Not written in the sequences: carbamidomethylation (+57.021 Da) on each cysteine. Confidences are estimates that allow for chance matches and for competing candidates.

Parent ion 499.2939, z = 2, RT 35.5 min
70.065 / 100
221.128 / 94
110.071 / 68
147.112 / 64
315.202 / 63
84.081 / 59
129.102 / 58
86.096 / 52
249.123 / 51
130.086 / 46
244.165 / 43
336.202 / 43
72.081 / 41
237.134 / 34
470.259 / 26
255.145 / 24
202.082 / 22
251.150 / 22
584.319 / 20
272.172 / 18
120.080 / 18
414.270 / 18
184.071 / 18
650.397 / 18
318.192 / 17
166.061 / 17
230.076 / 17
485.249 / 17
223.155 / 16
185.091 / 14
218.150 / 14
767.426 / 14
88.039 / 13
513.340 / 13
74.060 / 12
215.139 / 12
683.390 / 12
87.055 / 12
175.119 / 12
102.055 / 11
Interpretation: TFVHVVPAK
Confidence: 0.99
Close rivals: none found
Modified residues: none
Molecular formula: C48H76N12O11
Calculated mass: 996.5757 Da
Share of listed intensity explained: 70%
Bond coverage: 7 of 8
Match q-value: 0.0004
Protein: Large ribosomal subunit protein bL27m (MRPL27, Q9P0M9)
Protein's organism: Homo sapiens
Measured neutral mass: 996.573 Da
Assigned peaks: 147.112 y1 | 218.150 y2 | 315.202 y3 | 414.270 y4 | 513.340 y5 | 650.397 y6 | 249.123 b2 | 485.249 b4 | 584.319 b5 | 683.390 b6 | 129.102 y1-H2O | 130.086 y1-NH3 | 74.060 a1 | 221.128 a2 | 237.134 internal VH | 336.202 internal VHV | 70.065 P immonium | 72.081 V immonium | 84.081 K-NH3 immonium | 110.071 H immonium | 120.080 F immonium

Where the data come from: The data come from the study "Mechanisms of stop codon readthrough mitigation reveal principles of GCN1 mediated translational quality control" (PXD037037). Species listed for the study: Caenorhabditis elegans and Homo sapiens. Protein digestion was performed with trypsin. Run on Q Exactive HF, fragmented with HCD.